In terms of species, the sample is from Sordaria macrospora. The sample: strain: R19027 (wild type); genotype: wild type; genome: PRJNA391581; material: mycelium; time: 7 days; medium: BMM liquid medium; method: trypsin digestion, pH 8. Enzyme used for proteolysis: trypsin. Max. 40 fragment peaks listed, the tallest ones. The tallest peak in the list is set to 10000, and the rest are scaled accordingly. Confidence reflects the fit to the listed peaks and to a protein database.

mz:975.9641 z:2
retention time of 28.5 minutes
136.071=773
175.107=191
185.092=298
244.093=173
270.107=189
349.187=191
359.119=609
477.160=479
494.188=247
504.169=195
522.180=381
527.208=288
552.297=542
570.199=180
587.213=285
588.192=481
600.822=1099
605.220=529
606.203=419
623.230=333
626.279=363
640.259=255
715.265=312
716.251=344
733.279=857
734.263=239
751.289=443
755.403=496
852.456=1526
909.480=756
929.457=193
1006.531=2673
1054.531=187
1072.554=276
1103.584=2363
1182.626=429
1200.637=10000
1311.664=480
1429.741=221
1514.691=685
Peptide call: QDDYTQPPPGPPPSQAQK (prob. 0.99)
Molecular formula: C85H127N23O30
Backbone bonds with an ion: 10 of 17
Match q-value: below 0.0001
Protein match: SPRY domain-containing protein (SMACR_00196, A0A8S9A6K9)
Location: 186-203
Species: Sordaria macrospora
Ions assigned:
755.403 → y_7+
852.456 → y_8+
909.480 → y_9+
1006.531 → y_10+
1103.584 → y_11+
552.297 → y_11++
1200.637 → y_12+
600.822 → y_12++
1429.741 → y_14+
244.093 → b_2+
359.119 → b_3+
522.180 → b_4+
623.230 → b_5+
751.289 → b_6+
1182.626 → y_12-H2O+
1311.664 → y_13-NH3+
504.169 → b_4-H2O+
605.220 → b_5-H2O+
606.203 → b_5-NH3+
733.279 → b_6-H2O+
734.263 → b_6-NH3+
494.188 → a_4+
185.092 → internal-PS
349.187 → internal-PPPG